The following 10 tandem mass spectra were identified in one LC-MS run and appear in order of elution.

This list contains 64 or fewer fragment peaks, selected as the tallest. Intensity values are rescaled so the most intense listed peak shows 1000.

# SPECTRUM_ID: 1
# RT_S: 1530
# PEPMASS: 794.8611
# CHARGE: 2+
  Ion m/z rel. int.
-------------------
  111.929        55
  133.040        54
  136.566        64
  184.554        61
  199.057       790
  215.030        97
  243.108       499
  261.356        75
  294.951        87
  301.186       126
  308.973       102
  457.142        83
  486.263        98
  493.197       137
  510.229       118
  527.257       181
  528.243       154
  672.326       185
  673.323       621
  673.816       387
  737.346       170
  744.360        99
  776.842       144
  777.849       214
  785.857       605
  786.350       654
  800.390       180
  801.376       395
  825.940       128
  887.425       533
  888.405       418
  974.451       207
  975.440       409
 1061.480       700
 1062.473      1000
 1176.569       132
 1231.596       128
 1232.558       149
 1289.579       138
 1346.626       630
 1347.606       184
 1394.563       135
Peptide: NQGGGLSSSGAGEGQ[+0.9840]GPK - 99%
Modifications: deamidation on Q15
Organism: Homo sapiens
Observed mass: 1587.708 Da
Annotated peaks: b2 = 243.108, y3 = 301.186, b6-NH3 = 510.229, b6 = 527.257, y7 = 673.323, y16^2+ = 673.816, y8 = 744.360, prec-H2O^2+ = 785.857, prec-NH3^2+ = 786.350, y9 = 801.376, y10 = 888.405, y11 = 975.440, y12 = 1062.473, y14 = 1232.558, y15 = 1289.579, y16 = 1346.626

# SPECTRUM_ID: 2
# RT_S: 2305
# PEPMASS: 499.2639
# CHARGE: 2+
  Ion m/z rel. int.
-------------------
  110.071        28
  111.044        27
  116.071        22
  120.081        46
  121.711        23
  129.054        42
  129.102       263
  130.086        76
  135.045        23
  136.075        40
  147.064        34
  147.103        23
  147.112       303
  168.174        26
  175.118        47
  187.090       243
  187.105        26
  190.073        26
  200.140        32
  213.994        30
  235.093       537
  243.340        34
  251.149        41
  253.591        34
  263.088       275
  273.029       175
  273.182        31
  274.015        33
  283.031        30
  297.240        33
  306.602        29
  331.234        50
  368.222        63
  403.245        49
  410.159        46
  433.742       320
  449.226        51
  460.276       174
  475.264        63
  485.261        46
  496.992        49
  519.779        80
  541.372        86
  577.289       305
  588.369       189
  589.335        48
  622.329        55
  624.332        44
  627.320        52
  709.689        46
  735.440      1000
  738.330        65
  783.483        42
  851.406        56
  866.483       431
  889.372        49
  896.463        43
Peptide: MMFKEALK - 99%
Modifications: none
Organism: Homo sapiens
Observed mass: 996.513 Da
Annotated peaks: imm. F = 120.081, y1-H2O = 129.102, y1-NH3 = 130.086, y1 = 147.112, a2 = 235.093, b2 = 263.088, y3 = 331.234, y6^2+ = 368.222, b3 = 410.159, y7^2+ = 433.742, y4 = 460.276, y5 = 588.369, y6 = 735.440, b6 = 738.330, b7 = 851.406, y7 = 866.483

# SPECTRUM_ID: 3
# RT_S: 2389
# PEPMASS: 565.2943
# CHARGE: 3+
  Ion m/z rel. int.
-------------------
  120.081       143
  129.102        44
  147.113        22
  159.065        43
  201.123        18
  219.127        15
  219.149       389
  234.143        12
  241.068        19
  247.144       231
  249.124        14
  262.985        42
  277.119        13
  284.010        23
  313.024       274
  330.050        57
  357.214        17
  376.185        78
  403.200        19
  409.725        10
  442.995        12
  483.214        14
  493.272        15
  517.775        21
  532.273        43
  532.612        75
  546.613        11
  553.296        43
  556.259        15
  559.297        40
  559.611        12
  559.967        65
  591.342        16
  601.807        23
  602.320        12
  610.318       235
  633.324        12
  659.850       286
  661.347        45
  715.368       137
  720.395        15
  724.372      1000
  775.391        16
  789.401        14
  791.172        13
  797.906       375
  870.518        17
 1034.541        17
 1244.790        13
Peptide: VFEVNASNLEKQTSK - 99%
Modifications: none
Organism: Homo sapiens
Observed mass: 1692.861 Da
Annotated peaks: imm. F = 120.081, y1-H2O = 129.102, y1 = 147.113, a2 = 219.149, y2 = 234.143, b2 = 247.144, internal FE-CO = 249.124, internal FE = 277.119, b3 = 376.185, y9^2+ = 517.775, y14^3+ = 532.273, y14^3+ isotope = 532.612, y10^2+ = 553.296, prec-H2O^3+ = 559.297, y5 = 591.342, y11-NH3^2+ = 601.807, y11^2+ = 610.318, y12^2+ = 659.850, y13-H2O^2+ = 715.368, y6 = 720.395, y13^2+ = 724.372, y14-NH3^2+ = 789.401, y14^2+ = 797.906, y9 = 1034.541

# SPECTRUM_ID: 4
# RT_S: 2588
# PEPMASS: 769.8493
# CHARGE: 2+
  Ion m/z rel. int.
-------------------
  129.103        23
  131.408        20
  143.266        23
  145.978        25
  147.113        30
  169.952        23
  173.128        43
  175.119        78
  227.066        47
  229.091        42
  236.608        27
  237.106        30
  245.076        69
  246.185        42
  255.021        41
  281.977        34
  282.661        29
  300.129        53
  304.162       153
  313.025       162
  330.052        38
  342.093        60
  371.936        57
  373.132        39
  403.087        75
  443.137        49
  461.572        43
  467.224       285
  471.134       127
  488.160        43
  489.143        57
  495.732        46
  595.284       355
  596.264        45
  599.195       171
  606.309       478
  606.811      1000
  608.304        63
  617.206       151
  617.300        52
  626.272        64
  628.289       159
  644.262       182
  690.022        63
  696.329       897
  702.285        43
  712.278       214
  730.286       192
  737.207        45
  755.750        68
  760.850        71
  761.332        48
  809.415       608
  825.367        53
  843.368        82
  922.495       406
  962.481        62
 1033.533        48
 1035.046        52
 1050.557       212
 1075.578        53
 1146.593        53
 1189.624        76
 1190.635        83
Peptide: EDN[+0.9840]EQLLTQYER - 99%
Modifications: deamidation on N3
Organism: Homo sapiens
Observed mass: 1537.684 Da
Annotated peaks: y1 = 175.119, b2-H2O = 227.066, b2 = 245.076, y2 = 304.162, b3-H2O = 342.093, internal N[+0.9840]EQ = 373.132, y3 = 467.224, b4-H2O = 471.134, internal DN[+0.9840]EQ = 488.160, b4 = 489.143, y4 = 595.284, b5-H2O = 599.195, b5 = 617.206, y5 = 696.329, b6-H2O = 712.278, b6 = 730.286, prec-H2O^2+ = 760.850, prec-NH3^2+ = 761.332, y6 = 809.415, b7-H2O = 825.367, b7 = 843.368, y7 = 922.495, y8-NH3 = 1033.533, y8 = 1050.557

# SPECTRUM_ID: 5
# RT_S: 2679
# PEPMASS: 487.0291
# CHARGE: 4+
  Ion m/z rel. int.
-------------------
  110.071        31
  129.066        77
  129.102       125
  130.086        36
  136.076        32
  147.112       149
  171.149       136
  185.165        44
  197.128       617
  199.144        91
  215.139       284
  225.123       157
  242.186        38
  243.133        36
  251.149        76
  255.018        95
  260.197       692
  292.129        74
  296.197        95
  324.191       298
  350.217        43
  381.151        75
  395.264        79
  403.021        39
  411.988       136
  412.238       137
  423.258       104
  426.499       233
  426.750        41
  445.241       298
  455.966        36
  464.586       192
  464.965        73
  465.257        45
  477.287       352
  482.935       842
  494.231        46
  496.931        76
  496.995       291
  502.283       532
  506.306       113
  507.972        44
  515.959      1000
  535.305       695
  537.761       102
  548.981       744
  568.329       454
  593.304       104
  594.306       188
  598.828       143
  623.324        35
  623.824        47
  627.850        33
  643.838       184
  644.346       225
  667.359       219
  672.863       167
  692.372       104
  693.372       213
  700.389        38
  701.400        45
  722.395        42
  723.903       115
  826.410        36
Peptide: ELVVGIYERIQQKELK - 90%
Modifications: none
Organism: Homo sapiens
Observed mass: 1944.087 Da
Annotated peaks: y1-H2O = 129.102, y1-NH3 = 130.086, imm. Y = 136.076, y1 = 147.112, a2 = 215.139, b2-H2O = 225.123, y2-H2O = 242.186, b2 = 243.133, y2 = 260.197, b3-H2O = 324.191, b4-H2O = 423.258, y14^4+ = 426.499, y14^4+ isotope = 426.750, y12^3+ = 502.283, y13^3+ = 535.305, y14^3+ = 568.329

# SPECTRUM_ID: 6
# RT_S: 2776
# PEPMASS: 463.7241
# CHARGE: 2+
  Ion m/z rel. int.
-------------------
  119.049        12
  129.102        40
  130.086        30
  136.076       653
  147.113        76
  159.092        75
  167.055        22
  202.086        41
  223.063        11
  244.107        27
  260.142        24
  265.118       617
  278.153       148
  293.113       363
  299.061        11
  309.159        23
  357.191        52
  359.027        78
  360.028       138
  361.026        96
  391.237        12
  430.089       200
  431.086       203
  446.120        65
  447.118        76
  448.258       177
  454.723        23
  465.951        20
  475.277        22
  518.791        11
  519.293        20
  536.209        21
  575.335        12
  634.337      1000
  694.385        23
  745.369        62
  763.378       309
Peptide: YQ[+0.9840]WGIMK - 99%
Modifications: deamidation on Q2
Organism: Homo sapiens
Observed mass: 925.434 Da
Annotated peaks: y1-H2O = 129.102, y1-NH3 = 130.086, imm. Y = 136.076, y1 = 147.113, imm. W = 159.092, internal WG = 244.107, y2-H2O = 260.142, a2 = 265.118, y2 = 278.153, b2 = 293.113, y5-NH3^2+ = 309.159, internal WGI = 357.191, y3 = 391.237, y4 = 448.258, prec-H2O^2+ = 454.723, b4 = 536.209, y5 = 634.337, y6 = 763.378

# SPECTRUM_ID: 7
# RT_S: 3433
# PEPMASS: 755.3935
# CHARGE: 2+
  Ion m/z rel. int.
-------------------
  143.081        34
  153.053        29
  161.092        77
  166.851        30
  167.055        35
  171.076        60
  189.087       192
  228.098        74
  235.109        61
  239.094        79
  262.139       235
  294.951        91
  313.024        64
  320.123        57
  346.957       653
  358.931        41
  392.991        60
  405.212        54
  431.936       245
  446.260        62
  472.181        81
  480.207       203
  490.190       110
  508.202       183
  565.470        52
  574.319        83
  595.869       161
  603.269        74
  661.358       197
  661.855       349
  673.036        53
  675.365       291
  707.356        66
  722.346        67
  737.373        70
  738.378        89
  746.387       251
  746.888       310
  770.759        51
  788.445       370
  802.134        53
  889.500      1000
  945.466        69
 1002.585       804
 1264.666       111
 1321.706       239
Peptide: STGN[+0.9840]FLTLTQAIDK - 99%
Modifications: deamidation on N4
Organism: Homo sapiens
Observed mass: 1508.772 Da
Annotated peaks: a2 = 161.092, b2-H2O = 171.076, b2 = 189.087, b3-H2O = 228.098, y2 = 262.139, internal GN[+0.9840]F = 320.123, y4 = 446.260, a5 = 480.207, b5-H2O = 490.190, b5 = 508.202, y5 = 574.319, b6-H2O = 603.269, y12^2+ = 661.358, y6 = 675.365, b7 = 722.346, prec-H2O^2+ = 746.387, prec-NH3^2+ = 746.888, y7 = 788.445, y8 = 889.500, y9 = 1002.585, y11 = 1264.666, y12 = 1321.706

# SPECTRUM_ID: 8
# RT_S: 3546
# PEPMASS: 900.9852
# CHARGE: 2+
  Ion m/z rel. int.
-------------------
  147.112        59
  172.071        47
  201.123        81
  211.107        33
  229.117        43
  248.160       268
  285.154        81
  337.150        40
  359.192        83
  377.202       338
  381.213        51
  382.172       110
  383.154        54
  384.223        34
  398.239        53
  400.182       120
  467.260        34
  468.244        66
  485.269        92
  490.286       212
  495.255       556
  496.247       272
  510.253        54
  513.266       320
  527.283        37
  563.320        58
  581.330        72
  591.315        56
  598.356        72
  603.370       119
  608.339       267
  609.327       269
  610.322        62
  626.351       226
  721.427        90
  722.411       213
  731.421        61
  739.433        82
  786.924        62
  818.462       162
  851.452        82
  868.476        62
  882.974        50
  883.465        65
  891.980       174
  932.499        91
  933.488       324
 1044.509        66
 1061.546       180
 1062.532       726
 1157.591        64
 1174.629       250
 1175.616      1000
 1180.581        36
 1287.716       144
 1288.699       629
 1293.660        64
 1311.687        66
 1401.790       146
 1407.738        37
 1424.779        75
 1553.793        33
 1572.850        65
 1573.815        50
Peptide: EVGNLLLEN[+0.9840]SQLLETK - 99%
Modifications: deamidation on N9
Organism: Homo sapiens
Observed mass: 1799.956 Da
Annotated peaks: y1 = 147.112, internal GN = 172.071, a2 = 201.123, b2-H2O = 211.107, b2 = 229.117, y2 = 248.160, internal GNL = 285.154, y3-H2O = 359.192, y3 = 377.202, b4-H2O = 382.172, b4-NH3 = 383.154, internal VGNL = 384.223, internal GNLL = 398.239, b4 = 400.182, a5 = 485.269, y4 = 490.286, b5-H2O = 495.255, b5 = 513.266, a6 = 598.356, y5 = 603.370, b6-H2O = 608.339, b6-NH3 = 609.327, b6 = 626.351, b7-H2O = 721.427, b7-NH3 = 722.411, b7 = 739.433, y14^2+ = 786.924, y7 = 818.462, b8-NH3 = 851.452, b8 = 868.476, prec-H2O^2+ = 891.980, y8 = 933.488, y9-H2O = 1044.509, y9 = 1062.532, y10 = 1175.616, b11-H2O = 1180.581, y11 = 1288.699, b12-H2O = 1293.660, b12 = 1311.687, y12 = 1401.790, b13-NH3 = 1407.738, b14 = 1553.793, y14 = 1572.850

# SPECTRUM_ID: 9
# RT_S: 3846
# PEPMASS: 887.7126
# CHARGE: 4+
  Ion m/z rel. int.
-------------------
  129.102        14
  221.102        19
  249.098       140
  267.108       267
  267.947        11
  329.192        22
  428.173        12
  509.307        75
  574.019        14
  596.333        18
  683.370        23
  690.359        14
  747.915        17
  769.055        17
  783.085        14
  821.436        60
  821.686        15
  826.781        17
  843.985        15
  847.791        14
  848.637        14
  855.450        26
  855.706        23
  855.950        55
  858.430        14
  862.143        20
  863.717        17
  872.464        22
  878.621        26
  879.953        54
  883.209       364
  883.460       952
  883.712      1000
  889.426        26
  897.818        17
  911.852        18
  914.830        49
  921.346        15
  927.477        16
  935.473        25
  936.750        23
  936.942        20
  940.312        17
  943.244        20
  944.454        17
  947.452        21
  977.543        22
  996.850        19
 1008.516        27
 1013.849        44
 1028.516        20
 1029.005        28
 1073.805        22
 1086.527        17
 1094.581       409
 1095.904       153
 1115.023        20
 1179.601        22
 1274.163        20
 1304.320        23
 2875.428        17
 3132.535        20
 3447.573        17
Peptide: EHPSVQEKKKSTIWQFFSRLFSSSSSPPPAK - 90%
Modifications: none
Organism: Homo sapiens
Observed mass: 3546.821 Da
Annotated peaks: y1-H2O = 129.102, b2-H2O = 249.098, b2 = 267.108, y5 = 509.307, y6 = 596.333, y7 = 683.370, b12^2+ = 690.359, y30^4+ = 855.450, y30^4+ isotope = 855.706, y30^4+ 2nd isotope = 855.950, prec-H2O^4+ = 883.209, prec-NH3^4+ = 883.460, prec-NH3^4+ isotope = 883.712, b22^3+ = 897.818, b8 = 935.473, y10 = 944.454, b26^3+ = 1013.849, y18^2+ = 1028.516, b18^2+ = 1094.581

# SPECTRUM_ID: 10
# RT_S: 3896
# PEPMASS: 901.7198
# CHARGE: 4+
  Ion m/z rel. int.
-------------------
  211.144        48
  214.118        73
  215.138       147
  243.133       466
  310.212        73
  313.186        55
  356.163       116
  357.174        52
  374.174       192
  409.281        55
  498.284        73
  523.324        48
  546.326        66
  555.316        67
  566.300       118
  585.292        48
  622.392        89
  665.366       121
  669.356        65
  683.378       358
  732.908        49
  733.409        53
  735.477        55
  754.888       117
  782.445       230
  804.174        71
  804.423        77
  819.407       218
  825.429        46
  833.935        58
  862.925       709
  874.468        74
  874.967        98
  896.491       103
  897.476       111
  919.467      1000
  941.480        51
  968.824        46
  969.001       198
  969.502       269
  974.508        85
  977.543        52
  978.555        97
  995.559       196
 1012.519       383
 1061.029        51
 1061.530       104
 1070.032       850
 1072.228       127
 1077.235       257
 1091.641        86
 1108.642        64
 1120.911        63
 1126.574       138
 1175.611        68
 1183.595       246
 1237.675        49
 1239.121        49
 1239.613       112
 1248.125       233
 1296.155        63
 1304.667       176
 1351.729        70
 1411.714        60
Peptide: ELMPLVVNVLENLDSVLSENQEHEVELELLR with an M+1 precursor - 90%
Modifications: none
Organism: Homo sapiens
Observed mass: 3602.850 Da (M+1 peak)
Annotated peaks: internal PL = 211.144, internal VN = 214.118, a2 = 215.138, b2 = 243.133, internal PLV = 310.212, internal VVN = 313.186, b3-H2O = 356.163, internal LEN = 357.174, b3 = 374.174, internal PLVV = 409.281, internal PLVVN = 523.324, b5-H2O = 566.300, internal PLVVNV = 622.392, b6-H2O = 665.366, b6 = 683.378, y12^2+ = 754.888, b7 = 782.445, y13^2+ = 819.407, y14^2+ = 862.925, b8 = 896.491, y15^2+ = 919.467, y16^2+ = 969.001, y16^2+ isotope = 969.502, b9-H2O = 977.543, b9-H2O isotope = 978.555, b9 = 995.559, y17^2+ = 1012.519, y18-H2O^2+ = 1061.029, y18-H2O^2+ isotope = 1061.530, y18^2+ = 1070.032, y28^3+ = 1077.235, b10 = 1108.642, y29^3+ = 1120.911, y19^2+ = 1126.574, y20^2+ = 1183.595, b11 = 1237.675, y21-H2O^2+ = 1239.121, y21-H2O^2+ isotope = 1239.613, y21^2+ = 1248.125, y22-NH3^2+ = 1296.155, y22^2+ = 1304.667, b12 = 1351.729

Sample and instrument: This one is from Homo sapiens. The proteins were cleaved with trypsin. Fragmentation was done with HCD.